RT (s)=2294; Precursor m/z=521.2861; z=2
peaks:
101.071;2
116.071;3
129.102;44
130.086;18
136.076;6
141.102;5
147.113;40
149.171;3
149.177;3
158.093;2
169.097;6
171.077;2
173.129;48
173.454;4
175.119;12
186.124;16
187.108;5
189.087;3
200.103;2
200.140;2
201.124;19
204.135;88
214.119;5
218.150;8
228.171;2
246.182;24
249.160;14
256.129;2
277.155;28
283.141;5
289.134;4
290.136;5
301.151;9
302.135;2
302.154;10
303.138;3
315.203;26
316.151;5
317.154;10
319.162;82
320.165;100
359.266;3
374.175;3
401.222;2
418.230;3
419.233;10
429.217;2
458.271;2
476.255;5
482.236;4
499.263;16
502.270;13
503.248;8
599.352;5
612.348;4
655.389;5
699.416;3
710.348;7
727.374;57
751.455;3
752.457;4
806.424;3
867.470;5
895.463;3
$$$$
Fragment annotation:
147.113 → y1 +K
218.150 → y2 +A
315.203 → y3 +P
499.263 → b4
612.348 → b5 +L
727.374 → b6 +D
895.463 → b8 +PA
129.102 → y1-H2O
130.086 → y1-NH3
200.140 → y2-H2O
201.124 → y2-NH3
482.236 → b4-NH3
710.348 → b6-NH3
806.424 → b7-H2O
867.470 → a8
Possible peptides:
1) RINDLDPAK, 0.99
Formula: C44H76N14O15
Error: -3.7 ppm
Cleavages seen: 5 of 8
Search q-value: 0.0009
Protein: Fe(3+) ions import ATP-binding protein FbpC (fbpC, Q8RGC8)
Residues: 67-75
Protein's organism: Fusobacterium nucleatum
Residues whose order the peaks leave open: R1-D4

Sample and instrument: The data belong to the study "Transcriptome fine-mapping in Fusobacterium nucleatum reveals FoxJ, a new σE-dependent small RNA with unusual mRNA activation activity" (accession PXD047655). organism=Fusobacterium nucleatum subsp. nucleatum ATCC 23726. Sample conditions: strain: ATCC 23726; material: cells; genome: NZ_CP028109.1. Digestion of the proteins employed trypsin. Instrument = Orbitrap Fusion; fragmentation = HCD.